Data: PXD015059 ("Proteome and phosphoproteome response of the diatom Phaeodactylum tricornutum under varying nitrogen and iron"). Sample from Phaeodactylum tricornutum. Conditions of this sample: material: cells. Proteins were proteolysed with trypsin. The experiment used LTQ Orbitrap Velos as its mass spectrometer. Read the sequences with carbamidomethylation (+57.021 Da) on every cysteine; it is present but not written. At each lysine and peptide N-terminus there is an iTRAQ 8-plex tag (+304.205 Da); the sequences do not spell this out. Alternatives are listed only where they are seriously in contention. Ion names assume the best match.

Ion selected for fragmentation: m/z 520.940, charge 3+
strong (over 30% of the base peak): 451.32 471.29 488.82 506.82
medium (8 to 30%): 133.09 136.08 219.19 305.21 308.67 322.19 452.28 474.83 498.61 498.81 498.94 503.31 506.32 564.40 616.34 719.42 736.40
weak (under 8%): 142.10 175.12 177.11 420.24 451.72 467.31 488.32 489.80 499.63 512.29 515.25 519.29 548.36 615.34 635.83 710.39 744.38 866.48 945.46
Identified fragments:
ion	m/z
y1 +R	175.12
y5	519.29
y6 +P	616.34
y6++	308.67
b1 +F	452.28
b2 +Y	615.34
b3 +E	744.38
b5 +SN	945.46
immonium Y	136.08
Potential peptides:
1. FYESNPGLSSR (confidence 0.99)
Calculated monoisotopic mass: 1559.7887 Da
Bonds covered: 6 of 10
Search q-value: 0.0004
Order taken from the database: S4-N5, G7-S10